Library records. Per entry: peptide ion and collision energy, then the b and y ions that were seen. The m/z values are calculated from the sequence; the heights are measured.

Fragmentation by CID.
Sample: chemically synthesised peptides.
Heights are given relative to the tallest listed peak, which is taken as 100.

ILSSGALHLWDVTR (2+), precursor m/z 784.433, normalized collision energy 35
(671.35,100) y12(2+)
(926.48,96) y7
(676.34,57) y5
(1039.57,39) y8
(1193.63,39) b11
(727.89,34) y13(2+)
(375.24,32) y3
(892.53,31) b9
(1341.69,27) y12
(789.43,25) y6
(627.83,24) y11(2+)
(490.26,20) y4
(1078.60,18) b10
(1167.63,15) y10
(1110.61,13) y9
(529.30,10) b6
(584.32,9) y10(2+)
(642.38,8) b7
(1254.66,7) y11
(1292.70,5) b12
(1393.75,5) b13
(463.75,4) y7(2+)
(276.17,3) y2
(555.81,3) y9(2+)
(597.32,3) b11(2+)
(520.29,2) y8(2+)
(314.21,1) b3
(401.24,1) b4
(779.44,1) b8

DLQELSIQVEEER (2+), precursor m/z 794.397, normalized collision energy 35
(989.49,100) y8
(562.25,44) y4
(599.30,41) b5
(902.46,40) y7
(1026.55,38) b9
(661.32,37) y5
(433.20,30) y3
(1102.57,29) y9
(686.34,28) b6
(680.34,26) y11(2+)
(1155.59,26) b10
(486.22,20) b4
(1231.62,19) y10
(927.48,13) b8
(304.16,10) y2
(1284.63,9) b11
(1413.67,7) b12
(357.18,5) b3
(736.88,5) y12(2+)
(616.31,4) y10(2+)
(799.42,4) b7
(451.73,2) y7(2+)
(551.79,2) y9(2+)
(1359.68,2) y11

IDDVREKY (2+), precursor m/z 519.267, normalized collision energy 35
(405.21,100) y6(2+)
(462.72,40) y7(2+)
(428.73,37) b7(2+)
(809.42,33) y6
(694.39,30) y5
(856.45,24) b7
(347.70,21) y5(2+)
(344.15,20) b3
(924.44,18) y7
(229.12,17) b2
(728.36,16) b6
(595.32,13) y4
(182.08,12) y1
(310.18,8) y2
(599.31,7) b5
(439.22,3) y3
(443.21,3) b4

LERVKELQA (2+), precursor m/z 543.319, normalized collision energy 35
(498.30,100) b4
(868.53,44) b7
(498.80,28) b8(2+)
(755.44,21) b6
(422.26,20) y7(2+)
(626.40,20) b5
(434.77,19) b7(2+)
(399.24,9) b3
(588.34,8) y5
(843.50,8) y7
(460.24,7) y4
(331.20,6) y3
(378.22,6) b6(2+)
(486.78,6) y8(2+)
(218.11,4) y2
(243.13,4) b2
(687.40,4) y6
(313.70,1) b5(2+)

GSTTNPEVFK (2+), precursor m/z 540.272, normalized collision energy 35
(522.29,100) y4
(619.34,17) y5
(733.39,7) y6
(468.25,5) y8(2+)
(294.18,4) y2
(461.20,4) b5
(834.44,3) y7
(786.36,2) b8
(393.25,1) y3
(511.76,1) y9(2+)
(933.43,1) b9

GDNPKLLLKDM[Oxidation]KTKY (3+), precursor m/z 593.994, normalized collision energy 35
(512.25,100) b5
(747.44,77) y12(2+)
(801.38,55) y6
(799.95,50) b14(2+)
(685.38,41) b12(2+)
(547.81,36) b10(2+)
(686.35,36) y5
(738.41,36) b7
(851.50,36) b8
(735.90,23) b13(2+)
(465.24,14) y7(2+)
(490.30,14) b9(2+)
(521.78,14) y8(2+)
(578.33,14) y9(2+)
(625.33,14) b6
(634.87,14) y10(2+)
(182.08,9) y1
(310.18,9) y2
(343.68,9) y5(2+)
(401.19,9) y6(2+)
(411.22,9) y3
(698.92,9) y11(2+)
(804.46,9) y13(2+)
(929.48,9) y7
(979.59,9) b9
(369.71,5) b7(2+)

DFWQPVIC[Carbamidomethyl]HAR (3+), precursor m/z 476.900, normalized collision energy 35
(583.80,100) y9(2+)
(426.73,22) y7(2+)
(263.10,11) b2
(490.76,9) y8(2+)
(449.18,5) b3
(175.12,2) y1
(852.45,2) y7
(577.24,1) b4

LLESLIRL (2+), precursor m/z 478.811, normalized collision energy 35
(730.45,100) y6
(413.26,87) b7(2+)
(401.29,67) y3
(227.18,52) b2
(422.27,47) y7(2+)
(601.40,34) y5
(356.22,19) b3
(443.25,18) b4
(288.20,16) y2
(556.33,16) b5
(825.52,15) b7
(514.37,13) y4
(843.53,13) y7
(365.73,11) y6(2+)
(669.42,6) b6

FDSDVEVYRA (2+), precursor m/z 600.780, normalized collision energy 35
(556.26,100) b9(2+)
(637.33,68) y5
(955.40,53) b8
(938.46,41) y8
(409.22,35) y3
(564.23,32) b5
(508.29,26) y4
(736.40,26) y6
(693.27,19) b6
(792.34,19) b7
(851.43,19) y7
(263.10,14) b2
(1053.48,14) y9
(465.16,13) b4
(246.16,9) y2
(527.25,6) y9(2+)
(350.13,5) b3
(368.70,4) y6(2+)
(426.22,3) y7(2+)
(469.73,3) y8(2+)

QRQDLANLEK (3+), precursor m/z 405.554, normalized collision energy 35
(574.32,100) y5
(503.28,63) y4
(321.17,52) b5(2+)
(528.25,32) b4
(264.63,26) b4(2+)
(356.69,24) b6(2+)
(287.66,13) y5(2+)
(389.24,13) y3
(534.78,11) b9(2+)
(641.34,9) b5
(687.40,9) y6
(344.21,7) y6(2+)
(252.14,6) y4(2+)
(543.80,6) y9(2+)
(276.16,5) y2
(147.11,4) y1
(285.17,4) b2
(465.75,4) y8(2+)
(470.25,4) b8(2+)
(413.23,3) b3
(712.37,3) b6
(207.12,2) b3(2+)
(802.43,1) y7

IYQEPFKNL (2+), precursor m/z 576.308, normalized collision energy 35
(510.76,100) b8(2+)
(618.36,100) y5
(534.26,54) b4
(875.46,54) y7
(747.40,46) y6
(906.47,46) b7
(277.15,29) b2
(405.21,25) b3
(1020.51,25) b8
(438.23,21) y7(2+)
(246.14,17) y2
(374.24,17) y3
(519.77,17) y8(2+)
(778.38,17) b6
(521.31,8) y4
(1038.53,8) y8
(309.68,4) y5(2+)
(453.74,4) b7(2+)
(631.31,4) b5

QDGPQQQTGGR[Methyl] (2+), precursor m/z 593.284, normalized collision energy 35
(532.28,100) y5
(404.23,95) y4
(303.18,92) y3
(471.74,83) y9(2+)
(660.34,48) y6
(942.48,33) y9
(443.23,26) y8(2+)
(398.17,19) b4
(885.45,18) y8
(246.16,15) y2
(529.25,15) y10(2+)
(883.39,12) b8
(244.09,11) b2
(782.34,11) b7
(189.13,8) y1
(526.23,8) b5
(654.28,6) b6
(301.11,4) b3
(788.40,2) y7
(940.41,2) b9
(997.43,2) b10